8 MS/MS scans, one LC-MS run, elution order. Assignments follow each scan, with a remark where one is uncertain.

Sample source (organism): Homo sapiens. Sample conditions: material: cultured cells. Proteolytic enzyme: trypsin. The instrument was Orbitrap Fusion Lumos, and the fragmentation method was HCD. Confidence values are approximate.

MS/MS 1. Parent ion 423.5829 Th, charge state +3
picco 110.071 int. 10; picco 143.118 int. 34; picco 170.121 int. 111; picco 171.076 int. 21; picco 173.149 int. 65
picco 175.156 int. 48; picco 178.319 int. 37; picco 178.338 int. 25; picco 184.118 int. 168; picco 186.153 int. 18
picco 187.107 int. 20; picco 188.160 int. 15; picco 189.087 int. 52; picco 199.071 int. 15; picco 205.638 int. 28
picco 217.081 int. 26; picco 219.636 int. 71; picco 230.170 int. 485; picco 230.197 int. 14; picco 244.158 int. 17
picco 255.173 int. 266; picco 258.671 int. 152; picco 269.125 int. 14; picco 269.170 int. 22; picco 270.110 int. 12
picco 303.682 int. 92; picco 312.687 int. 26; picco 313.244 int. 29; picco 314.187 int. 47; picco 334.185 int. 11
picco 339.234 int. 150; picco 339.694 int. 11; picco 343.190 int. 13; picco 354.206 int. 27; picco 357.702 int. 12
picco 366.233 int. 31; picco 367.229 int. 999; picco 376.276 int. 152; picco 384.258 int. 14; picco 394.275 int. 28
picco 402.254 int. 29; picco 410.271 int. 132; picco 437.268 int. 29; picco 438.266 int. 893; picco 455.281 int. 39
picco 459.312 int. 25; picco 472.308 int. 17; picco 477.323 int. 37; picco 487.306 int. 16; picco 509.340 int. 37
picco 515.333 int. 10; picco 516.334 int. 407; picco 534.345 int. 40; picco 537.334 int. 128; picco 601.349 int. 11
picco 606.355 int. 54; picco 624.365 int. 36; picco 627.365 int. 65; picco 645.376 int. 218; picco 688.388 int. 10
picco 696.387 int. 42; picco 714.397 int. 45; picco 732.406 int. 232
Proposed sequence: no confident match
Observed mass: 1267.727 Da

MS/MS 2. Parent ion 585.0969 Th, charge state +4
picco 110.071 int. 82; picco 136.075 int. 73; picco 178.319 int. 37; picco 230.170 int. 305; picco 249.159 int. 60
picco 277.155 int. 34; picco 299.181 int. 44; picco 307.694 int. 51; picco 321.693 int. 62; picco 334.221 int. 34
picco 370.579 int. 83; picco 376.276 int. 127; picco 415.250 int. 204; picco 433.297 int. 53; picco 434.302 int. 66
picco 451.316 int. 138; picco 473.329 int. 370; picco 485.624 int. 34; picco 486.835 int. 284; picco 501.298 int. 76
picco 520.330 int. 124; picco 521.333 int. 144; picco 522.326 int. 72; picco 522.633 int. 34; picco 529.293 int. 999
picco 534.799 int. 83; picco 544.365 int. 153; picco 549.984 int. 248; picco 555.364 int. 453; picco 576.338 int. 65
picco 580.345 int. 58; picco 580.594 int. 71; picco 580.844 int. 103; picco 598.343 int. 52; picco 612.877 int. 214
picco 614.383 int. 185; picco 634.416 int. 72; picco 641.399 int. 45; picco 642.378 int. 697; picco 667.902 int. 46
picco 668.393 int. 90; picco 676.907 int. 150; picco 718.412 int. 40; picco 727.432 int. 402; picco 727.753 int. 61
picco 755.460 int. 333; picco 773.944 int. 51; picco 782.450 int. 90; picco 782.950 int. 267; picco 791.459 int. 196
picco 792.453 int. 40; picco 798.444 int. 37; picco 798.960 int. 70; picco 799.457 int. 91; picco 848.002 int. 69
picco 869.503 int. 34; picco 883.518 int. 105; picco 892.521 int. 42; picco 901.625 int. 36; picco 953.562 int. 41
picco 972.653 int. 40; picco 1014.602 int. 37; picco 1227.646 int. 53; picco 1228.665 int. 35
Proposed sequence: (tmt)-GQNLLQTQDHAK(tmt)APK(tmt) with an M+1 precursor, almost certain
Share of listed intensity explained: 76%; Observed mass: 2336.358 Da (M+1 peak); Stretches of unproven order: G1-Q2
Assignments: y1 = 376.276, y2 = 473.329, y3 = 544.365, y4 = 901.625, y4²⁺ = 451.316, y5 = 972.653, y5²⁺ = 486.835, y6²⁺ = 555.364, y6³⁺ = 370.579, y7²⁺ = 612.877, y8²⁺ = 676.907, y9²⁺ = 727.432, y10²⁺ = 791.459, y11²⁺ = 848.002, b2 = 415.250, b3 = 529.293, b4 = 642.378, b5 = 755.460, b6 = 883.518, b9 = 1227.646, b12³⁺ = 598.343, y8-H2O²⁺ = 667.902, y8-NH3²⁺ = 668.393, y10-H2O²⁺ = 782.450, y10-NH3²⁺ = 782.950, a3 = 501.298, a4 = 614.383, prec-H2O⁴⁺ = 580.345, prec-NH3⁴⁺ = 580.594, Imm-H = 110.071, whole tag = 230.170, prec-NH3⁴⁺+i = 580.844

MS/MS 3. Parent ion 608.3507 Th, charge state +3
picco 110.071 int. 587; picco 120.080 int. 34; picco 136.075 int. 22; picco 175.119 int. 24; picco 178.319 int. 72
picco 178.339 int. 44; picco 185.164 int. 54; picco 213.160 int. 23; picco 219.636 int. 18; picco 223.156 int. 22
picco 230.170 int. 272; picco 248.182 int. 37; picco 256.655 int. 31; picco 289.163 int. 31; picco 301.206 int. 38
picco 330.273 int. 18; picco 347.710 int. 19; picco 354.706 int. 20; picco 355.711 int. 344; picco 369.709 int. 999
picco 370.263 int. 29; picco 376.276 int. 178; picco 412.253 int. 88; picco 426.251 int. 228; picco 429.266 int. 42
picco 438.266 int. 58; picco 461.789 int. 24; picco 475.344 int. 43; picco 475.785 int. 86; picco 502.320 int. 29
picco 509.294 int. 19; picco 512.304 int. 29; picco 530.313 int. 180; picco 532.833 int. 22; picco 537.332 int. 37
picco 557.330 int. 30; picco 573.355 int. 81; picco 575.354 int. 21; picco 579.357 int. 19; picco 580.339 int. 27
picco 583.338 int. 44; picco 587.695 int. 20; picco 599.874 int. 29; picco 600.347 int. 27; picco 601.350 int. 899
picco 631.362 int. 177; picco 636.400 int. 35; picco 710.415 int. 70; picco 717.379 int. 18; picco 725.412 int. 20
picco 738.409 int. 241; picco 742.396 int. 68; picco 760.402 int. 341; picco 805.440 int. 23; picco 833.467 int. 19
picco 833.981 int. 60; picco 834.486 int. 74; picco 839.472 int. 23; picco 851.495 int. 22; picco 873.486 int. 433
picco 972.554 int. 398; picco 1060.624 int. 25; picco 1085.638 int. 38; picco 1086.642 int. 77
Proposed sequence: (tmt)-AQTAHIVLED(-h2o)GTK(tmt), about even; alternatively (tmt)-AQTAHIVLEDGT(-h2o)K(tmt), less likely
Same sequence; the site is what is uncertain.
Observed mass: 1822.030 Da
Assignments (first sequence): y1 = 376.276, y4 = 631.362, y5 = 760.402, y6 = 873.486, y7 = 972.554, y8 = 1085.638, b1 = 301.206, b2 = 429.266, b3 = 530.313, b4 = 601.350, b5 = 738.409, b5²⁺ = 369.709, b6 = 851.495, b6²⁺ = 426.251, b7²⁺ = 475.785, y5-H2O = 742.396, b3-H2O = 512.304, b4-H2O = 583.338, a3 = 502.320, a4 = 573.355, a5 = 710.415, internal-IV-CO = 185.164, internal-IV = 213.160, Imm-H = 110.071, whole tag = 230.170

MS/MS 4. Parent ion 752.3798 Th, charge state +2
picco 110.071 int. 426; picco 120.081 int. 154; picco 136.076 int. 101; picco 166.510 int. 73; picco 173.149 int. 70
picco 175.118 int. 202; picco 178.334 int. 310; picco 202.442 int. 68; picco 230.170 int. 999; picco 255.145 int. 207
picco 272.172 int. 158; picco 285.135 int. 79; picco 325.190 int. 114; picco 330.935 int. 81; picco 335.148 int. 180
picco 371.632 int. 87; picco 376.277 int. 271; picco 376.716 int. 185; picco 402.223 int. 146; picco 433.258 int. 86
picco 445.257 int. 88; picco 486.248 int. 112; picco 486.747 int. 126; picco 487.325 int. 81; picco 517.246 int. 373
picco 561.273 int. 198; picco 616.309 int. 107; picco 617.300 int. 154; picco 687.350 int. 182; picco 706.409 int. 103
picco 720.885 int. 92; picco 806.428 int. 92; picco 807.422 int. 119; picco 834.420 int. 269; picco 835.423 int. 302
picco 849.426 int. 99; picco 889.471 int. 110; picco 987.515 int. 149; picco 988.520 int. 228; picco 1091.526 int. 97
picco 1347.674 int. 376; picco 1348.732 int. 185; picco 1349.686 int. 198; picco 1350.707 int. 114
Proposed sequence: (tmt)-GN(deam)DVAFHFNPR, highly likely
Share of listed intensity explained: 47%; Observed mass: 1502.745 Da; Stretches of unproven order: G1-N2, F8-N9
Assignments: y1 = 175.118, y2 = 272.172, y8 = 987.515, b2 = 402.223, b3 = 517.246, b4 = 616.309, b5 = 687.350, b6 = 834.420, b7²⁺ = 486.248, y2-NH3 = 255.145, a6 = 806.428, Imm-H = 110.071, Imm-F = 120.081, whole tag = 230.170, b7²⁺+i = 486.747

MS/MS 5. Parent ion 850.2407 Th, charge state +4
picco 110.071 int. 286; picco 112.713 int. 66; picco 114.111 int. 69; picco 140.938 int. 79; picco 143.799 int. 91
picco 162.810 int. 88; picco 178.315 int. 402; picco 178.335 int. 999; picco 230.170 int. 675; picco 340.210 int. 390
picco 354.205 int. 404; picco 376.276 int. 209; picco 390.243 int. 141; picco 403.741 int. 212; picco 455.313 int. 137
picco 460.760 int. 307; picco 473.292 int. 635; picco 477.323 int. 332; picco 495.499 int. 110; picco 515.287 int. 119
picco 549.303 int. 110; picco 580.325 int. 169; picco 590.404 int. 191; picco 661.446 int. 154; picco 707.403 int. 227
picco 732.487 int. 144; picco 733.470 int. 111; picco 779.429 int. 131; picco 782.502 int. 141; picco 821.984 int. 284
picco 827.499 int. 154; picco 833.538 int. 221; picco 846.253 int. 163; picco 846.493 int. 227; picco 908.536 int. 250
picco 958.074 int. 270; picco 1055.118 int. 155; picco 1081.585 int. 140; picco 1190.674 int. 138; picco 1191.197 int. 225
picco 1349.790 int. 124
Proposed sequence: DK(tmt)PHVNVGTIGHVDHGK(tmt)TTLTAAITK(tmt), highly likely
Share of listed intensity explained: 44%; Observed mass: 3396.934 Da; Stretches of unproven order: D1-K2, P3-H4, V7-L20
Assignments: y1 = 376.276, y2 = 477.323, y3 = 590.404, y4 = 661.446, y5 = 732.487, y6 = 833.538, b2 = 473.292, b4 = 707.403, b4²⁺ = 354.205, b5²⁺ = 403.741, b6²⁺ = 460.760, b9-H2O²⁺ = 580.325, Imm-H = 110.071, whole tag = 230.170

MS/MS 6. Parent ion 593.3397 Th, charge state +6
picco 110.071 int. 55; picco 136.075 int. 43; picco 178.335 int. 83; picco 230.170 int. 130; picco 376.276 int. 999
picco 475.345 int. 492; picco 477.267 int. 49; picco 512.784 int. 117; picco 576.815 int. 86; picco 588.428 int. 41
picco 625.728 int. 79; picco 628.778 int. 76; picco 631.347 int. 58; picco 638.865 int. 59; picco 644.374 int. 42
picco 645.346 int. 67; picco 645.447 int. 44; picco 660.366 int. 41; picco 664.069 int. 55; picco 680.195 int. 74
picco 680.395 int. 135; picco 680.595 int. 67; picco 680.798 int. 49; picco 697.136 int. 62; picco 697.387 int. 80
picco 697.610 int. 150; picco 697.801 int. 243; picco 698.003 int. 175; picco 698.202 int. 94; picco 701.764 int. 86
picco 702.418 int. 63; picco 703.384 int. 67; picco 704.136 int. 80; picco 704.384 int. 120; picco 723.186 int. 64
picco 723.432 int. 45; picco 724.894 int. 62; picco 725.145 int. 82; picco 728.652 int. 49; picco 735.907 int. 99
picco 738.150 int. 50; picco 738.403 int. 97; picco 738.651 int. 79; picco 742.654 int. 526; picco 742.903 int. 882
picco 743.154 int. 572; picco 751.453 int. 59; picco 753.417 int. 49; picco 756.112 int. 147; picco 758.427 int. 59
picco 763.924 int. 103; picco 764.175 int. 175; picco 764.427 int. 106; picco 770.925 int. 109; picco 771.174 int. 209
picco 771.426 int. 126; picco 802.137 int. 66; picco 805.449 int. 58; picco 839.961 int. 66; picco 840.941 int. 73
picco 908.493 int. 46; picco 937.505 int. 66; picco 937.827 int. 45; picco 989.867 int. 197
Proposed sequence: ASEEHLK(tmt)QHYIDLK(tmt)DRPFFPGLVK(tmt), highly likely
Share of listed intensity explained: 32%; Observed mass: 3553.995 Da; Stretches of unproven order: A1-K7, L13-P20
Assignments: y1 = 376.276, y2 = 475.345, y3 = 588.428, y4 = 645.447, y12³⁺ = 625.728, y13³⁺ = 664.069, y14³⁺ = 701.764, y15³⁺ = 756.112, b7²⁺ = 512.784, b8²⁺ = 576.815, b9²⁺ = 645.346, b12²⁺ = 840.941, b21³⁺ = 989.867, Imm-H = 110.071, Imm-Y = 136.075, whole tag = 230.170

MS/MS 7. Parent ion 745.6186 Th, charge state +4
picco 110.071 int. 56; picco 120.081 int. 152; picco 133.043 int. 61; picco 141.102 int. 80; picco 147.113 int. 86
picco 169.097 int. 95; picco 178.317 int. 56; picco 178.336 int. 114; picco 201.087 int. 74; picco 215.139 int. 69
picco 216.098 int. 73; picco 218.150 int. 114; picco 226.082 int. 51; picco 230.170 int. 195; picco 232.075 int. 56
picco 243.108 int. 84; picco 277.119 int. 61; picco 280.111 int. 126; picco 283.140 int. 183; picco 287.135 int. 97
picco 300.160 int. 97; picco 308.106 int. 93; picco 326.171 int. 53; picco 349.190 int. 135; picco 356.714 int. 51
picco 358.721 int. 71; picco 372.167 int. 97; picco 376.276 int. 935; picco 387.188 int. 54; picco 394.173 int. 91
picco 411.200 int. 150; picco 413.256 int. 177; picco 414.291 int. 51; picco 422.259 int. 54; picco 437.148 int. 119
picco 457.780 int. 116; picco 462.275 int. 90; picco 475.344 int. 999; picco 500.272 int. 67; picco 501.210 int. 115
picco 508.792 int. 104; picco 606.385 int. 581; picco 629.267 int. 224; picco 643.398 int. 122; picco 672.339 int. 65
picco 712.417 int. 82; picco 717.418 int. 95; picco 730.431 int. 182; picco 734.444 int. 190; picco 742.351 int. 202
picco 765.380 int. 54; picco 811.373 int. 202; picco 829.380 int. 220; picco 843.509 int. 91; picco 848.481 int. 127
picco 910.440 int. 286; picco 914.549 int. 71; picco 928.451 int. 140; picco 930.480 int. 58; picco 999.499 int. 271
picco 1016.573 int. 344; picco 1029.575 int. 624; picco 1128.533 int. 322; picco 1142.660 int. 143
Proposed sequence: AYHEQLSVAEITNAC(cam)FEPANQMVK(tmt), almost certain
Share of listed intensity explained: 69%; Observed mass: 2978.445 Da; Stretches of unproven order: A1-H3, A9-E10, I11-E17, P18-A19
Assignments: y1 = 376.276, y2 = 475.344, y3 = 606.385, y4 = 734.444, y5 = 848.481, y7 = 1016.573, y7²⁺ = 508.792, b3 = 372.167, b4 = 501.210, b5 = 629.267, b6 = 742.351, b7 = 829.380, b8 = 928.451, b10 = 1128.533, y4-NH3 = 717.418, b7-H2O = 811.373, b8-H2O = 910.440, internal-PA-CO = 141.102, internal-PA = 169.097, internal-AE = 201.087, internal-IT = 215.139, internal-TN = 216.098, internal-AC(cam) = 232.075, internal-NQ = 243.108, internal-FE = 277.119, internal-C(cam)F-CO = 280.111, internal-PAN = 283.140, internal-TNA = 287.135, internal-C(cam)F = 308.106, internal-SVAE = 387.188, internal-PANQ = 411.200, internal-C(cam)FE = 437.148, Imm-H = 110.071, Imm-F = 120.081, Imm-C(cam) = 133.043, whole tag = 230.170

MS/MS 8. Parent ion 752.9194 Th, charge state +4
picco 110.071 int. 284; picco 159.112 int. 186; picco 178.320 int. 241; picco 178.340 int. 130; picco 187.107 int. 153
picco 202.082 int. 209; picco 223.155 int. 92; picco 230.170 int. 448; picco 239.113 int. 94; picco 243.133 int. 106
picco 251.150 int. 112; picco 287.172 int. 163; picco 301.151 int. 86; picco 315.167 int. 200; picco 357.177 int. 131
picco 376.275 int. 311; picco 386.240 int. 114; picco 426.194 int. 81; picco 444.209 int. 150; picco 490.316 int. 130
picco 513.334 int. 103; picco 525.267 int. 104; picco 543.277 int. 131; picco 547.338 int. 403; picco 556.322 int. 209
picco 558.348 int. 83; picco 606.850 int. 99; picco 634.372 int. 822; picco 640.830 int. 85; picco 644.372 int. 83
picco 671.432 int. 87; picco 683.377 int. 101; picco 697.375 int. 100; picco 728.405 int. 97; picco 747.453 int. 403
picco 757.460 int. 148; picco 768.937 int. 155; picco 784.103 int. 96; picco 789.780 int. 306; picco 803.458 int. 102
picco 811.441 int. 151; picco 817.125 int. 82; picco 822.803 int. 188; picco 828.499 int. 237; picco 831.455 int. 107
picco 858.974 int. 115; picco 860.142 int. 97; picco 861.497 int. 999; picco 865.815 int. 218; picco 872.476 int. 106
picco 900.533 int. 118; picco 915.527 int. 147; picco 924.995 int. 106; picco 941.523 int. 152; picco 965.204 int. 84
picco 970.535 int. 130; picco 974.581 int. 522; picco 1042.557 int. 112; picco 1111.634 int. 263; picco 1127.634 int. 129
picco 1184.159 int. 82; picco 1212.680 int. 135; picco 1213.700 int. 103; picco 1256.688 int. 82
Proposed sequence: VSGGLEVLAEK(tmt)C(cam)PNLTHLNLSGNK(tmt), almost certain
Share of listed intensity explained: 71%; Observed mass: 3007.648 Da; Stretches of unproven order: E10-C12, P13-L15
Assignments: y1 = 376.275, y2 = 490.316, y3 = 547.338, y4 = 634.372, y5 = 747.453, y6 = 861.497, y7 = 974.581, y8 = 1111.634, y8²⁺ = 556.322, y9 = 1212.680, y9²⁺ = 606.850, y12²⁺ = 768.937, y15³⁺ = 728.405, y16²⁺ = 1127.634, y17²⁺ = 1184.159, y17³⁺ = 789.780, y18³⁺ = 822.803, y19³⁺ = 865.815, y22³⁺ = 941.523, y23³⁺ = 970.535, b2 = 187.107, b4 = 301.151, b6 = 543.277, b6-H2O = 525.267, a2 = 159.112, internal-SGG = 202.082, internal-HL-CO = 223.155, internal-TH = 239.113, internal-LE = 243.133, internal-HL = 251.150, internal-NLS = 315.167, internal-GGLE = 357.177, internal-AEK(tmt) = 558.348, internal-LAEK(tmt) = 671.432, Imm-H = 110.071, whole tag = 230.170